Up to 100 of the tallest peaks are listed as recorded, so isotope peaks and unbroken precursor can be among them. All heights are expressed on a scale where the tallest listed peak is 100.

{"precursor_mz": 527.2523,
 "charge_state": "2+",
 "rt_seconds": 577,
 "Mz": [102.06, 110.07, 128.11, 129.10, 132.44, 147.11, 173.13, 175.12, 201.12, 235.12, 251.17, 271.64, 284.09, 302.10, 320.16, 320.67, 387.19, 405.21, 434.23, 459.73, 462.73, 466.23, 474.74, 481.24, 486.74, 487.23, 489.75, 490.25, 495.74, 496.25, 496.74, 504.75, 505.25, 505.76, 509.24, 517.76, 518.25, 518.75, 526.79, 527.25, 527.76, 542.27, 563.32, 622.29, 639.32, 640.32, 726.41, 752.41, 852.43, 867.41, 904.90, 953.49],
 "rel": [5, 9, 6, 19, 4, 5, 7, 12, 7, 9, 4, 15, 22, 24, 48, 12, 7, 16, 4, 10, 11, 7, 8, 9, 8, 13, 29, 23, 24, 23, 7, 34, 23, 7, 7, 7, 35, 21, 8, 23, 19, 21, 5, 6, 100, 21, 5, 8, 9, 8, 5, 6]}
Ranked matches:
#1 EGDLPHTER (0.99)
Calculated monoisotopic mass: 1052.4887 Da; Precursor error: +1.3 ppm; Explained intensity: 53%; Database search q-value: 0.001; Protein match: Daunorubicin biosynthesis sensory transduction protein DnrJ (C3Y92_16655, A0A4P6HNX6); Position in protein: 327-335; Neutral mass: 1052.490 Da; Order taken from the database: G2-D3, T7-E8
What each peak is: {"639.32": "y_5+", "320.16": "y_5++", "518.25": "p-H2O++", "302.10": "b_3+", "527.25": "p++", "284.09": "b_3-H2O+", "518.75": "p-H2O++ isotope", "542.27": "y_4+", "640.32": "y_5+ isotope", "405.21": "y_3+", "271.64": "y_4++", "175.12": "y_1+", "320.67": "y_5++ isotope", "462.73": "y_8++", "110.07": "immonium H", "235.12": "int PH", "752.41": "y_6+", "102.06": "a_1+"}

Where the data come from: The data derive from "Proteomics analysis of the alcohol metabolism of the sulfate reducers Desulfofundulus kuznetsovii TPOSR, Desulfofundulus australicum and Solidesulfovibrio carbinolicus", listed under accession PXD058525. Proteins were cut into peptides with trypsin. MS/MS on Orbitrap Exploris 480, fragmentation by HCD.